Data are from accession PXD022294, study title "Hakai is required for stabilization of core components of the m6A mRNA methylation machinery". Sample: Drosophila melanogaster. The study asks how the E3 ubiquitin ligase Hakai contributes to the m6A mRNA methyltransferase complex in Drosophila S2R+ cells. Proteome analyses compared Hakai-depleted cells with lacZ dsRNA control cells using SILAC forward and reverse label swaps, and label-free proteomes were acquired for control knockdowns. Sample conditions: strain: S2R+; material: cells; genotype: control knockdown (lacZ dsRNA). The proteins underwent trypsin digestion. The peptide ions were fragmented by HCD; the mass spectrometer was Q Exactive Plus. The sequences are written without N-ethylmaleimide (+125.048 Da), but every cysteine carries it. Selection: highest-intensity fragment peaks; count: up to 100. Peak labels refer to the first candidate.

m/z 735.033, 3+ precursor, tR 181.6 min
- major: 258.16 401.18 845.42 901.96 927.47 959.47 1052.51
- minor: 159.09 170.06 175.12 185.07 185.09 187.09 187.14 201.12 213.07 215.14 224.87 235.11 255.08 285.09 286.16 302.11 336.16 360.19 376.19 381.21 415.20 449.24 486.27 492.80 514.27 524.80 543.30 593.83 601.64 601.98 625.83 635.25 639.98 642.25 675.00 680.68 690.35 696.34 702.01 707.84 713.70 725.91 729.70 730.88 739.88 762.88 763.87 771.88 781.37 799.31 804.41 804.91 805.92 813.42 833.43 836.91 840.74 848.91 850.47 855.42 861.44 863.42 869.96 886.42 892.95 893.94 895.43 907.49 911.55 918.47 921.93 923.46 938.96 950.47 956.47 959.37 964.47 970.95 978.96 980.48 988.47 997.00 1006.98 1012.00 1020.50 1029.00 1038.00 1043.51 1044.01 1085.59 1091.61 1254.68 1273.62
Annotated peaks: 159.09 (imm(W)); 187.14 (int. LT-CO); 215.14 (int. LT); 258.16 (a2); 286.16 (b2); 302.11 (int. WD); 376.19 (int. DLF); 401.18 (b3); 415.20 (int. WDL); 486.27 (a4); 492.80 (y8-CH4SO^2); 514.27 (b4); 524.80 (y8^2); 593.83 (y10-CH4SO^2); 601.64 (y14^3); 601.98 (y14^3 isotope); 625.83 (y10^2); 639.98 (y15^3); 690.35 (y11^2); 702.01 (y16^3); 713.70 (precursor-CH4SO^3); 739.88 (y12-CH4SO^2); 762.88 (y12-H2O^2); 771.88 (y12^2); 813.42 (y13-CH4SO^2); 836.91 (y13-NH3^2); 845.42 (y13^2); 869.96 (y14-CH4SO^2); 892.95 (y14-H2O^2); 901.96 (y14^2); 921.93 (b14^2); 927.47 (y15-CH4SO^2); 950.47 (y15-H2O^2); 959.47 (y15^2); 1029.00 (b16^2); 1043.51 (y16-H2O^2); 1044.01 (y16-NH3^2); 1052.51 (y16^2)
Possible sequences: {"VWDLFYESDRVREM[+15.9949]LTK": "high"}
Elemental formula: C99H151N25O30S | Share of listed intensity explained: 73% | Cleavages seen: 10 of 16 | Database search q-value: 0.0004 | Protein match: Eukaryotic translation initiation factor 3 subunit C (eIF3c, A1ZAX1) | Precursor neutral mass: 2202.077 Da | Order taken from the database: S8-D9, R10-M14, L15-T16